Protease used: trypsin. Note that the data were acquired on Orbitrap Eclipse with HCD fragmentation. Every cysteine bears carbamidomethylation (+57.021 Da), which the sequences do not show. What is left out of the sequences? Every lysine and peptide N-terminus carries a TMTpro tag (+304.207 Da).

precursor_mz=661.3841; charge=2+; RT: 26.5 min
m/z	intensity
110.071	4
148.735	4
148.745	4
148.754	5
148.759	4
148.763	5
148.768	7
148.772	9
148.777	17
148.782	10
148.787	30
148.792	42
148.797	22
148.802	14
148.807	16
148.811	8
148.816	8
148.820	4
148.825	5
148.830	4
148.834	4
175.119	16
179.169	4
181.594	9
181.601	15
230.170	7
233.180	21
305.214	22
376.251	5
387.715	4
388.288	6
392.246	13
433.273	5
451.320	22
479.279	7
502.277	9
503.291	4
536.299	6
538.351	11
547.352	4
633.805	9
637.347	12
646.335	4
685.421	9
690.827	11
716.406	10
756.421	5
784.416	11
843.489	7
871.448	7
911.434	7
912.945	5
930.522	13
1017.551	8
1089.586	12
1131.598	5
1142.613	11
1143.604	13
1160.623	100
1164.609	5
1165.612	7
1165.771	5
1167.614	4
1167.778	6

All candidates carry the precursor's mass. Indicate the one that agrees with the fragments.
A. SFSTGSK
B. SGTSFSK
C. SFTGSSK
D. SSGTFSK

D.

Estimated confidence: 0.99
Peak assignments: 451.32 = y_1+, 538.35 = y_2+, 685.42 = y_3+, 843.49 = y_5+, 930.52 = y_6+, 392.25 = b_1+, 479.28 = b_2+, 536.30 = b_3+, 637.35 = b_4+, 784.42 = b_5+, 871.45 = b_6+, 756.42 = a_5+, 305.21 = cleaved tag